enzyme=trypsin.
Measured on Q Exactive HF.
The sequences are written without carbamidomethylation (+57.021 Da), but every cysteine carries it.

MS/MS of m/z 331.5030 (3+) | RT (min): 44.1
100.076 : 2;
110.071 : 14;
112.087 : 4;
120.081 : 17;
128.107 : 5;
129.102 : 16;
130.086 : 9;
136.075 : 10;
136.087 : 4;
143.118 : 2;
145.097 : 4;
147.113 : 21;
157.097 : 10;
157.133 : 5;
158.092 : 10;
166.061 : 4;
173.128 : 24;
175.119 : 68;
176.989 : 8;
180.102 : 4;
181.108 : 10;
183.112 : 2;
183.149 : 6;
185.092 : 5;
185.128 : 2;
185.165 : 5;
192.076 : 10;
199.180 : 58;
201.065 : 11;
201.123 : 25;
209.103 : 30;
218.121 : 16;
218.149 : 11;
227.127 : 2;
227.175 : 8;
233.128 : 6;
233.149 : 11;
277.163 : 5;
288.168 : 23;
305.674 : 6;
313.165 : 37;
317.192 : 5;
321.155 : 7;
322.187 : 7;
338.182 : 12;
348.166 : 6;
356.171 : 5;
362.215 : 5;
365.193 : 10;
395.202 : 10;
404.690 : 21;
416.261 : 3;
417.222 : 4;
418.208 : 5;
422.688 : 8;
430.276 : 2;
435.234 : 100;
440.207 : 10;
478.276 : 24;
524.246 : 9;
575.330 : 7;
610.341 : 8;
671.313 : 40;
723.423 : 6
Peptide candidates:
* IAHFEGYR (confident, 99%)
Modified residues: none
Mass error: -0.4 ppm
Backbone bonds with an ion: 7 of 7
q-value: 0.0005
Precursor neutral mass: 991.487 Da
Order not fixed by the main ion series: none
Matched peaks:
Imm-H 110.07
Imm-R-NH3 112.09
Imm-F 120.08
Imm-Y 136.08
a2 157.13
y1-NH3 158.09
y1 175.12
b2 185.13
y2-NH3 321.16
b3 322.19
y2 338.18
internal-AHF 356.17
y3 395.20
y6++ 404.69
y7++ 440.21
y4 524.25
y5 671.31